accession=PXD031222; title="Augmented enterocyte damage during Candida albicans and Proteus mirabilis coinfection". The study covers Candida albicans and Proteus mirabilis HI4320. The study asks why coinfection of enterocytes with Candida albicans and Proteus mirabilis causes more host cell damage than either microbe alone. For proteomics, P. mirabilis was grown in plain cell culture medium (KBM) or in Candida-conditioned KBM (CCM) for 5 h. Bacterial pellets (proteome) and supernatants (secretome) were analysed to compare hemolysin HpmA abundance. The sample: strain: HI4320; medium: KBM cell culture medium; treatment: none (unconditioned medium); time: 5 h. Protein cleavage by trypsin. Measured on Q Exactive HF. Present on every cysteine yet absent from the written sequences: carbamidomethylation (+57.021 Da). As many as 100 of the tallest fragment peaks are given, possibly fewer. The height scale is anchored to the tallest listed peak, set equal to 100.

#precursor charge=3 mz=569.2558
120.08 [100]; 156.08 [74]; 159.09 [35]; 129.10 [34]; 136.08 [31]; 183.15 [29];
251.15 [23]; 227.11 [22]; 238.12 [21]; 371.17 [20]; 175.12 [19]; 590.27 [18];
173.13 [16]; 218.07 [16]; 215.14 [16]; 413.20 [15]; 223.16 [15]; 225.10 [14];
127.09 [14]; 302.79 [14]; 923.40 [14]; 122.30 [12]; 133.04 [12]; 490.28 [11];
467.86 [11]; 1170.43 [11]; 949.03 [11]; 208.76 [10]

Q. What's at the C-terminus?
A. Residue: histidine (H).

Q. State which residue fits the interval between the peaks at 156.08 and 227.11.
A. It works out to 71.03, which fits alanine (A) (residue mass 71.04).

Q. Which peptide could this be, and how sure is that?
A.
#1 HLSHDFADPLCWAH, probability 99%

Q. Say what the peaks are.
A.
imm. F	120.08
imm. C(cam)	133.04
y1+	156.08
imm. W	159.09
a2+	223.16
SH internal	225.10
y2+	227.11
b4++	238.12
b2+	251.15
PLC internal	371.17
y3+	413.20
b5+	590.27
b8+	923.40